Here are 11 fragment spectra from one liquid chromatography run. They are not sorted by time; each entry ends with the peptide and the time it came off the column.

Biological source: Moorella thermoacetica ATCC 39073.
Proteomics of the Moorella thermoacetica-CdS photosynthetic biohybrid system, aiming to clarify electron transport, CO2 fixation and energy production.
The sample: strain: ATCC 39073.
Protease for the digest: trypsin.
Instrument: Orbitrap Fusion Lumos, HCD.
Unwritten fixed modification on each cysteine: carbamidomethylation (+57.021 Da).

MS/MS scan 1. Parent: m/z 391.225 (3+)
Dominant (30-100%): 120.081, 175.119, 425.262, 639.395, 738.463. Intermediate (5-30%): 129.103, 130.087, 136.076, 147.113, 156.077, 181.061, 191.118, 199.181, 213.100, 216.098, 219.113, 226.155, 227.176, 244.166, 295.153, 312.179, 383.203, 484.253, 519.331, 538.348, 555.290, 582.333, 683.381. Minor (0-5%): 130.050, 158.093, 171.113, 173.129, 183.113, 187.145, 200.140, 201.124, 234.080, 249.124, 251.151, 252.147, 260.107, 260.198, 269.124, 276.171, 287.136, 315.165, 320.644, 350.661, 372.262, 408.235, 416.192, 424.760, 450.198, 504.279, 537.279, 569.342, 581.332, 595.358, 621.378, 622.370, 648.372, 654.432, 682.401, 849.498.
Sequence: FASQVTIIHR
Estimated probability: 99%
Competing matches: none close
Peak assignments: imm(F) 120.081, y(5) 639.395, y(3) 425.262, y(1) 175.119, y(6) 738.463, a(2) 191.118, y(4) 538.348, int(SQ) 216.098, int(II-CO) 199.181, y(2) 312.179, b(2) 219.113, y(2)-NH3 295.153, int(II) 227.176, int(VT-CO) 173.129, int(ASQ-H2O) 269.124, y(7)-NH3 849.498, y(1)-NH3 158.093, y(5)-NH3 622.370, int(ASQ) 287.136, y(7)-H2O^2 424.760, y(3)-NH3 408.235, int(VT) 201.124, int(VT-H2O) 183.113, y(5)-H2O 621.378, int(IH) 251.151, b(4)-H2O 416.192, int(SQV) 315.165
Retention time: 32.8 min

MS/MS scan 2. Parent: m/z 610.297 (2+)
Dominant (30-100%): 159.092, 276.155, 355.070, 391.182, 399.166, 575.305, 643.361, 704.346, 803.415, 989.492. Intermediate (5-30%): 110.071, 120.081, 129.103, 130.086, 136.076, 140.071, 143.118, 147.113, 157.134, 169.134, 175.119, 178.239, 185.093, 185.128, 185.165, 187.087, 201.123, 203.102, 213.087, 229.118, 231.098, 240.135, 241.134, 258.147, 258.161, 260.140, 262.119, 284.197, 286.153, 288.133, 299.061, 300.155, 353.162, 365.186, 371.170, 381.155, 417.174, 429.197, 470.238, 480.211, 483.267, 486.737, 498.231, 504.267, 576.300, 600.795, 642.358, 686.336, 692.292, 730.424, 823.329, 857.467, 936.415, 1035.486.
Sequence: ETWVEAIDEK
Estimated probability: 99%
Competing matches: none close
Peak assignments: y(6) 704.346, imm(W) 159.092, y(7) 803.415, y(5) 575.305, y(8) 989.492, b(3)-H2O 399.166, y(2) 276.155, y(3) 391.182, y(6)-H2O 686.336, int(AI-CO) 157.134, y(1) 147.113, y(4) 504.267, int(AI) 185.128, y(1)-H2O 129.103, a(2) 203.102, int(WV-CO) 258.161, int(VEA) 300.155, int(VE) 229.118, b(4)-H2O 498.231, b(2)-H2O 213.087, y(2)-H2O 258.147, b(3) 417.174, y(8)-NH3^2 486.737, y(1)-NH3 130.086, int(VE-CO) 201.123, b(2) 231.098, int(WV) 286.153, int(TW) 288.133, int(TW-CO) 260.140, int(EAID) 429.197
Retention time: 68.1 min

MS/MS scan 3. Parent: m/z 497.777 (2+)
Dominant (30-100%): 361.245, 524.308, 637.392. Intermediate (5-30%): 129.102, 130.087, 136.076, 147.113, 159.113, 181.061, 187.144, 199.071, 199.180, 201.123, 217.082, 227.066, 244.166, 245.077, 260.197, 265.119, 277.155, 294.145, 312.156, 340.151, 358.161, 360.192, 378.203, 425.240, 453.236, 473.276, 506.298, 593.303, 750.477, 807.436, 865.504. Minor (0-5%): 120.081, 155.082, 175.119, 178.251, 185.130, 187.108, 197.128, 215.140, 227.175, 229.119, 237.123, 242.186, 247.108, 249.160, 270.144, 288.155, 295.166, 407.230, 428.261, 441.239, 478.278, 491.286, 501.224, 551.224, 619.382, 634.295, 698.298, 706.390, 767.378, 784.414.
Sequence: EDIIYTIK
Estimated probability: 99%
Competing matches: none close
Peak assignments: y(4) 524.308, y(5) 637.392, y(3) 361.245, y(2) 260.197, y(6) 750.477, y(1) 147.113, b(2) 245.077, b(2)-H2O 227.066, int(IYT-H2O) 360.192, y(4)-H2O 506.298, int(IYT) 378.203, int(TI-CO) 187.144, int(II-CO) 199.180, y(1)-H2O 129.102, imm(Y) 136.076, y(7) 865.504, b(3)-H2O 340.151, a(2) 217.082, y(1)-NH3 130.087, int(YT) 265.119, b(4)-H2O 453.236, int(DI-CO) 201.123, int(IY) 277.155, b(3) 358.161, int(IIYT) 491.286, int(II) 227.175, int(YT-H2O) 247.108, y(5)-H2O 619.382, int(IY-CO) 249.160, int(TI) 215.140, y(2)-H2O 242.186, int(YT-CO) 237.123, int(DI) 229.119, int(TI-H2O) 197.128
Retention time: 53.7 min

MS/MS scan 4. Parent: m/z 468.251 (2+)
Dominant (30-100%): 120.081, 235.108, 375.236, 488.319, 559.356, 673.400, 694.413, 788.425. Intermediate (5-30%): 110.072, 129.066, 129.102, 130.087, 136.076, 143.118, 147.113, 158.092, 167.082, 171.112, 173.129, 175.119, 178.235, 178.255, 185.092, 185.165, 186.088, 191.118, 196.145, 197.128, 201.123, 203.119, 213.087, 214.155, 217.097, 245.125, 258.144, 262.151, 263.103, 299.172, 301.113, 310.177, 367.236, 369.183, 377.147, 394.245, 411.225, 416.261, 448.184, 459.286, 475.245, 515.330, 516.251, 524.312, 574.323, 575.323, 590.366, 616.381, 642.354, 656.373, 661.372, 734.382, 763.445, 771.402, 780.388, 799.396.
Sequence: FDNALLSR
Estimated probability: 99%
Competing matches: none close
Peak assignments: imm(F) 120.081, y(6) 673.400, y(7) 788.425, y(4) 488.319, y(3) 375.236, y(5) 559.356, a(2) 235.108, y(1) 175.119, b(2) 263.103, y(7)-NH3 771.402, int(LS) 201.123, y(2) 262.151, y(6)-NH3 656.373, b(3) 377.147, int(LS-CO) 173.129, int(DNA) 301.113, y(1)-NH3 158.092, int(NAL) 299.172, b(4) 448.184, y(2)-NH3 245.125, int(NA) 186.088
Retention time: 45.5 min

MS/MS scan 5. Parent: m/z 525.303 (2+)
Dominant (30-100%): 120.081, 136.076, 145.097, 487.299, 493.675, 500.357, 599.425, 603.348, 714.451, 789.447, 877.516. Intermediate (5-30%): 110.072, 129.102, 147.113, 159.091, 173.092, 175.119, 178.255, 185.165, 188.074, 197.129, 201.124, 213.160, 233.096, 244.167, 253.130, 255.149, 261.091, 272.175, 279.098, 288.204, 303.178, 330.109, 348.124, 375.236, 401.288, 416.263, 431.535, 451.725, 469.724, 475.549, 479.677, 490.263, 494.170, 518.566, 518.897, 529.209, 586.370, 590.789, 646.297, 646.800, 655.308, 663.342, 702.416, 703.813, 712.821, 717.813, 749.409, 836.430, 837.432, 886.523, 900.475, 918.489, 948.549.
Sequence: TAYDVVLLR
Estimated probability: 99%
Competing matches: none close
Peak assignments: y(7) 877.516, y(6) 714.451, imm(Y) 136.076, a(2) 145.097, y(5) 599.425, y(4) 500.357, y(1) 175.119, b(2) 173.092, y(3) 401.288, y(2) 288.204, y(8) 948.549
Probable second peptide in the scan: MESVLDSLR [z=2] - b(2) 261.091, b(3) 348.124, y(3) 375.236, y(4) 490.263, y(5) 603.348, y(6) 702.416, y(7) 789.447, y(8) 918.489
Retention time: 66.4 min

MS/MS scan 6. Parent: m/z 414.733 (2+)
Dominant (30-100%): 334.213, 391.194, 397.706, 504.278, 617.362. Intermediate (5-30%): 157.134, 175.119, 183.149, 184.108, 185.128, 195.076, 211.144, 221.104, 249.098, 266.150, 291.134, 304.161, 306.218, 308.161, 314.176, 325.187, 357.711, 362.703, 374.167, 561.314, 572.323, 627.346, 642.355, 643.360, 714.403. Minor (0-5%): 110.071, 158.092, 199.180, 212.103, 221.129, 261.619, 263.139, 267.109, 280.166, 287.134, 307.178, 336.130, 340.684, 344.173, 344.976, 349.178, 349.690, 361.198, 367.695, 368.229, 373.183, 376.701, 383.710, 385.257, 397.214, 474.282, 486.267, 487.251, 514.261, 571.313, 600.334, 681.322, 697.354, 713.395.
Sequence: NPIISER
Estimated probability: 99%
Competing matches: none close
Peak assignments: y(4) 504.278, y(3) 391.194, y(5) 617.362, y(1) 175.119, int(PI-CO) 183.149, b(3)-NH3 308.161, y(6)^2 357.711, b(3) 325.187, b(2)-NH3 195.076, int(PI) 211.144, a(2) 184.108, y(3)-NH3 374.167, y(2) 304.161, b(2) 212.103, y(4)-H2O 486.267, y(1)-NH3 158.092, y(5)-NH3 600.334, b(3)-H2O 307.178, y(4)-NH3 487.251, y(3)-H2O 373.183, y(2)-NH3 287.134
Retention time: 19.8 min

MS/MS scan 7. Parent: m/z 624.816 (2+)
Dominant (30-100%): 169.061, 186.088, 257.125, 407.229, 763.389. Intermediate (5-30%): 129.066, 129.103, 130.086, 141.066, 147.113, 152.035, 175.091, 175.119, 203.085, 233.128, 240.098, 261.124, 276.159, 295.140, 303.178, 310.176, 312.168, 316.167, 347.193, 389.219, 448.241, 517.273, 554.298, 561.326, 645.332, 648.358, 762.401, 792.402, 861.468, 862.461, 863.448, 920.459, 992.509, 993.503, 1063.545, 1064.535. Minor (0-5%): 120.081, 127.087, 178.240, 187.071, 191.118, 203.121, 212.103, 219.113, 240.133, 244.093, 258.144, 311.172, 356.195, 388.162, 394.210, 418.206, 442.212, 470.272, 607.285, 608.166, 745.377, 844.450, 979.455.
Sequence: GQAMVNSITAEK
Estimated probability: 99%
Competing matches: none close
Peak assignments: b(2) 186.088, b(3) 257.125, b(2)-NH3 169.061, y(4) 448.241, y(8) 861.468, y(7) 762.401, y(10) 1063.545, y(6) 648.358, y(9) 992.509, y(1) 147.113, y(3) 347.193, y(5) 561.326, y(1)-H2O 129.103, b(3)-NH3 240.098, int(AM-CO) 175.091, y(1)-NH3 130.086, y(6)-NH3^2 316.167, int(AM) 203.085, y(2) 276.159, y(2)-H2O 258.144, y(7)-NH3 745.377, b(4) 388.162, y(8)-NH3 844.450
Retention time: 29.7 min

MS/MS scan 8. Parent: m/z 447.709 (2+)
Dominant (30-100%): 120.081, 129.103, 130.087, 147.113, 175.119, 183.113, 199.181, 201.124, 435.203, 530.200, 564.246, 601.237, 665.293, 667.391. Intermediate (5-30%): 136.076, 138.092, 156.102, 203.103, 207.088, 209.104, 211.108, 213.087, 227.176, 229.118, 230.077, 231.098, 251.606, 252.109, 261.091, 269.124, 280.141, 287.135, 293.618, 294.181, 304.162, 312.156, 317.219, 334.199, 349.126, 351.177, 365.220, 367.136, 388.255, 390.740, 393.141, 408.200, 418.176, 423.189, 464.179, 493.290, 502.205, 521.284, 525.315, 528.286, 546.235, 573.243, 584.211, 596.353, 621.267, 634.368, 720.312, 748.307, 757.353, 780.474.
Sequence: HNDYAFK
Estimated probability: 99%
Competing matches: none close
Peak assignments: b(5) 601.237, imm(F) 120.081, y(1) 147.113, y(1)-H2O 129.103, y(1)-NH3 130.087, b(4) 530.200, y(2) 294.181, b(3) 367.136, b(2) 252.109, int(NDY) 393.141, y(6) 757.353, b(3)-H2O 349.126, a(5) 573.243, a(4) 502.205, imm(Y) 136.076, int(NDYA) 464.179, y(3) 365.220, y(4) 528.286, b(5)-NH3 584.211, a(6) 720.312, b(6) 748.307
Probable second peptide in the scan: ILAAHAGLK [z=2] - b(2) 227.176, y(3) 317.219, y(4) 388.255, y(5) 525.315, y(6) 596.353, b(7) 634.368, y(7) 667.391, y(8) 780.474
Retention time: 15.7 min

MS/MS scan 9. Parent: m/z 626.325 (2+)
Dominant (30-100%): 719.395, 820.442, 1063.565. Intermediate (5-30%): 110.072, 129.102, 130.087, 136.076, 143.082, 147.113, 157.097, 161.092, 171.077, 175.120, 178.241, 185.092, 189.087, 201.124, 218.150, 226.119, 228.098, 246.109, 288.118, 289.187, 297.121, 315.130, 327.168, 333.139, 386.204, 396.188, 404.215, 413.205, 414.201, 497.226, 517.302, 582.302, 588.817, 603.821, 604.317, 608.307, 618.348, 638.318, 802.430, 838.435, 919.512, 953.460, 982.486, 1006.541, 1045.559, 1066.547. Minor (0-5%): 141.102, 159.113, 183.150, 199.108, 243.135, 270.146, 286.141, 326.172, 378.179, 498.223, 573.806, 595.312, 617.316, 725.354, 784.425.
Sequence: STGSVTTTIDAAK
Estimated probability: 99%
Competing matches: none close
Peak assignments: y(8) 820.442, y(11) 1063.565, y(7) 719.395, b(2) 189.087, y(4) 404.215, b(3)-H2O 228.098, a(2) 161.092, b(4)-H2O 315.130, y(9) 919.512, int(AA) 143.082, y(6) 618.348, y(1) 147.113, y(3) 289.187, b(2)-H2O 171.077, y(1)-H2O 129.102, b(4) 333.139, y(10) 1006.541, y(5) 517.302, b(5)-H2O 414.201, y(4)-H2O 386.204, y(1)-NH3 130.087, y(2) 218.150, y(8)-H2O 802.430, y(11)-H2O 1045.559, b(3) 246.109, y(2)-NH3 201.124, precursor-H2O^2 617.316, y(12)-H2O^2 573.806
Retention time: 27.9 min

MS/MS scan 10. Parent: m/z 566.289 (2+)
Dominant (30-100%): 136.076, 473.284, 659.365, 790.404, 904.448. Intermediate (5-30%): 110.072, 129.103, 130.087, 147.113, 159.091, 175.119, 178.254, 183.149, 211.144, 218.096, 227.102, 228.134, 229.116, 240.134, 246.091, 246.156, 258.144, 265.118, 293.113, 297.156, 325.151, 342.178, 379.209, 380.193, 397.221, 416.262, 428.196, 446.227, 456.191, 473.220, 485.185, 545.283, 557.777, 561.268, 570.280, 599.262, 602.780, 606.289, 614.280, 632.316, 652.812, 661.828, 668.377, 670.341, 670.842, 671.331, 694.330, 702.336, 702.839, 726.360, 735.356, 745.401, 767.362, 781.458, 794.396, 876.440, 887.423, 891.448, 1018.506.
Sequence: GGLNMWGGIAR
Estimated probability: 99%
Competing matches: none close
Peak assignments: y(6) 659.365, y(5) 473.284, y(7) 790.404, y(8) 904.448, b(3) 228.134, y(1) 175.119, precursor-NH3^2 557.777, y(4) 416.262, y(8)-NH3 887.423, b(4) 342.178, y(2) 246.156, b(4)-NH3 325.151, imm(W) 159.091, b(5) 473.220, int(NM) 246.091, int(NM-CO) 218.096, b(5)-NH3 456.191
Retention time: 70.6 min

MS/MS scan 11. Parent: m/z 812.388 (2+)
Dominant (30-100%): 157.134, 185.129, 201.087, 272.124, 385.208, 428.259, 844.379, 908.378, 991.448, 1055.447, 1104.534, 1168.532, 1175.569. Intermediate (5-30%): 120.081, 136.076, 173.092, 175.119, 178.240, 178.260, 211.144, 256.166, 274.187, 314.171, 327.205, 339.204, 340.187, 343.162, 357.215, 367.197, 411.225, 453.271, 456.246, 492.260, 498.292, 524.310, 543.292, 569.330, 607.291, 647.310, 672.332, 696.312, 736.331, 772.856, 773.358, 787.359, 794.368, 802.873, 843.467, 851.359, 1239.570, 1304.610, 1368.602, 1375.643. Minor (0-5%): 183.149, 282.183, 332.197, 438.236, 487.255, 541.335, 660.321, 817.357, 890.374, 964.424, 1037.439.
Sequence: ALAEALFGDEDAM(+15.99)VR
Estimated probability: 99%
Competing matches: none close
Peak assignments: y(9)-CH4SO 991.448, y(9) 1055.447, y(8) 908.378, y(8)-CH4SO 844.379, int(AEA) 272.124, y(10)-CH4SO 1104.534, b(2) 185.129, y(11)-CH4SO 1175.569, b(4) 385.208, int(AE) 201.087, y(10) 1168.532, y(4)-CH4SO 428.259, a(2) 157.134, b(3) 256.166, b(5) 456.246, y(6)-CH4SO 672.332, y(4) 492.260, y(6) 736.331, y(11) 1239.570, y(1) 175.119, int(LAE) 314.171, y(7)-CH4SO 787.359, a(4) 357.215, y(12)-CH4SO 1304.610, b(4)-H2O 367.197, y(7) 851.359, int(AE-CO) 173.092, y(5) 607.291, y(13)-CH4SO 1375.643, y(5)-CH4SO 543.292, y(2) 274.187, b(6) 569.330, imm(F) 120.081, y(12) 1368.602, int(ALF) 332.197, y(9)-H2O 1037.439, a(6) 541.335, b(5)-H2O 438.236, y(8)-H2O 890.374
Retention time: 79.6 min